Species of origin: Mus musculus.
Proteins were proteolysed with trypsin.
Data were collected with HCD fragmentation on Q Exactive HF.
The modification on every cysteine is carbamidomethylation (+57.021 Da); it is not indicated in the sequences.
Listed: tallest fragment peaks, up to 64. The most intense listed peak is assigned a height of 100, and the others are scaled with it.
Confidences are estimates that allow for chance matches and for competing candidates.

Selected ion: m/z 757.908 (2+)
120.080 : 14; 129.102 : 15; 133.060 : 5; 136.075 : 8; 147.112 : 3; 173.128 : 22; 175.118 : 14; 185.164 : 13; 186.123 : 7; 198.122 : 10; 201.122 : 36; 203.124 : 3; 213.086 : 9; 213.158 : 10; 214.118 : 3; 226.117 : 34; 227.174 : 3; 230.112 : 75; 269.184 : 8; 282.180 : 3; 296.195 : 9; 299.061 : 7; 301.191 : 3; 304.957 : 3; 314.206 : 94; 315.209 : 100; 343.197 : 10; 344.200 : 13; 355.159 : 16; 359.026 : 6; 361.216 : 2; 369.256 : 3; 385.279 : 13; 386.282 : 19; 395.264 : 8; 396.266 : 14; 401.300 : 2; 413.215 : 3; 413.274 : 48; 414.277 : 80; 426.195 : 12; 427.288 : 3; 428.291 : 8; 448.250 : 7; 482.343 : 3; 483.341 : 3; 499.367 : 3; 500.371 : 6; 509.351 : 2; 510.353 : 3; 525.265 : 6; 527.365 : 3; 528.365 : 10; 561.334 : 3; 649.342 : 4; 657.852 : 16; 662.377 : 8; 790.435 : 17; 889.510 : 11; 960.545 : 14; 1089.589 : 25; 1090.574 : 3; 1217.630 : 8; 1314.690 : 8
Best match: SIPQEAVQTLSSVR (99%)
Modified residues: none | Molecular formula: C64H111N19O23 | Monoisotopic mass: 1513.8100 Da | Matched intensity: 25% | Bonds covered: 11 of 13 | Protein: Tetratricopeptide repeat protein 27 (Ttc27, Q8CD92) | Taxon: Mus musculus
Assignments: 173.128: a2; 175.118: y1; 201.122: b2; 343.197: int(QTL); 355.159: int(PQE); 361.216: y3; 426.195: int(PQEA); 448.250: y4; 525.265: int(PQEAV); 561.334: y5; 649.342: y12-NH3++; 657.852: y12++; 662.377: y6; 790.435: y7; 889.510: y8; 960.545: y9; 1089.589: y10; 1217.630: y11; 1314.690: y12